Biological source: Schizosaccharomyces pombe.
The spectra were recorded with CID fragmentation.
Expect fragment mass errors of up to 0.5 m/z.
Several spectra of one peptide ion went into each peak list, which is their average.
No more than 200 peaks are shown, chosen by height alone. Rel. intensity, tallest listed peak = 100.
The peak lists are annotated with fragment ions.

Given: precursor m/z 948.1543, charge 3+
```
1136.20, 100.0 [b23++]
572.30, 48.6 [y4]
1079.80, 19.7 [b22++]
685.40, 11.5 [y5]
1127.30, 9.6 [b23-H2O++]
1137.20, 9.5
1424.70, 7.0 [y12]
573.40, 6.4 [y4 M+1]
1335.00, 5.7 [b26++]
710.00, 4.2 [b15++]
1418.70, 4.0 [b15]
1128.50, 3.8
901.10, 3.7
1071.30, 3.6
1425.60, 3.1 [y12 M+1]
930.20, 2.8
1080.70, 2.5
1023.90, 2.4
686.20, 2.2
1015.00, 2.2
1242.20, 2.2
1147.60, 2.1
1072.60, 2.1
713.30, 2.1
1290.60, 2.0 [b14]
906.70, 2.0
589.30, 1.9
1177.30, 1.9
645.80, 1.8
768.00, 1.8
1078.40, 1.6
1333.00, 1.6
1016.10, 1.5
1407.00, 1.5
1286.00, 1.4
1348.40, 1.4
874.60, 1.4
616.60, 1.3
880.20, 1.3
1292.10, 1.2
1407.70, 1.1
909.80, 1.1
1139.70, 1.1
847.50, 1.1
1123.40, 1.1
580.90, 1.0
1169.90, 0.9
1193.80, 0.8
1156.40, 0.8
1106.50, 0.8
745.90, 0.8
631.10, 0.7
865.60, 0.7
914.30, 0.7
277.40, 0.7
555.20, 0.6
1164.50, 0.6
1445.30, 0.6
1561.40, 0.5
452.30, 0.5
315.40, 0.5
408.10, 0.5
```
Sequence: AAEPGNHSVSGAVIQPTALDELLPNWR
Assignment confidence: 0.90
Modifications: none | Molecular formula: C125H196N36O40 | Calculated monoisotopic mass: 2841.4410 Da | Explained intensity: 73% | Protein match: Probable electron transfer flavoprotein-ubiquinone oxidoreductase, mitochondrial (SPAC20G8.04c, P87111) | Protein's organism: Schizosaccharomyces pombe | Order taken from the database: A1-I14, P16-L22, P24-W26